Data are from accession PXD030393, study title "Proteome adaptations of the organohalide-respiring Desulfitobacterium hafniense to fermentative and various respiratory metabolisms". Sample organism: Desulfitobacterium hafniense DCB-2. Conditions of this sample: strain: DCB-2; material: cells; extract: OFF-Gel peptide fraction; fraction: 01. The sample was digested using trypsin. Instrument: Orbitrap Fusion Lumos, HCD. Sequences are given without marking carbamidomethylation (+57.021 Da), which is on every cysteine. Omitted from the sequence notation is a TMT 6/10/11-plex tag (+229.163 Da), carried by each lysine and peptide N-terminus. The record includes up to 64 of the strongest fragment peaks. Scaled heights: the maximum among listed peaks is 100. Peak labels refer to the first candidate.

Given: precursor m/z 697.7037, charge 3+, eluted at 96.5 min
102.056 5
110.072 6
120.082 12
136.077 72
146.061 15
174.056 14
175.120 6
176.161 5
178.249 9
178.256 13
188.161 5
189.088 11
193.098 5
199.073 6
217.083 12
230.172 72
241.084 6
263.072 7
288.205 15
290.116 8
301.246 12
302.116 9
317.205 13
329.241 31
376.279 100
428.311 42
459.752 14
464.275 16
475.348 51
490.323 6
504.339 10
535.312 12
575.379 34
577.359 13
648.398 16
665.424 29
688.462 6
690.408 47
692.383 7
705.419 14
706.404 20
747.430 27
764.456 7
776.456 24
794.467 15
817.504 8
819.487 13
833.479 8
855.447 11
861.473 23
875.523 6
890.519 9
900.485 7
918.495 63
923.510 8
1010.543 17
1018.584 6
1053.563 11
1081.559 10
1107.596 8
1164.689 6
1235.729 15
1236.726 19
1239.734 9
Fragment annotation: 376.28 is y1 | 490.32 is y2 | 692.38 is y4 | 855.45 is y5 | 317.21 is b1 | 464.28 is b2 | 535.31 is b3 | 648.40 is b4 | 705.42 is b5 | 776.46 is b6 | 875.52 is b7 | 120.08 is immonium F | 136.08 is immonium Y | 230.17 is intact tag
Candidate sequences:
- SFAIGAVM[Oxidation]DVYSDNK, probability 98%
Modified residues: oxidation on M8
Formula: C87[13C]8H149N19[15N]2O29S
Theoretical neutral mass: 2090.0760 Da
Backbone bonds with an ion: 11 of 14
Protein match: Chromosome segregation ATPase-like protein (Dhaf_0670, B8FVU9)
Residues: 105-119
Organism: Desulfitobacterium hafniense
Residues the ladder does not order: M8-V10, S12-D13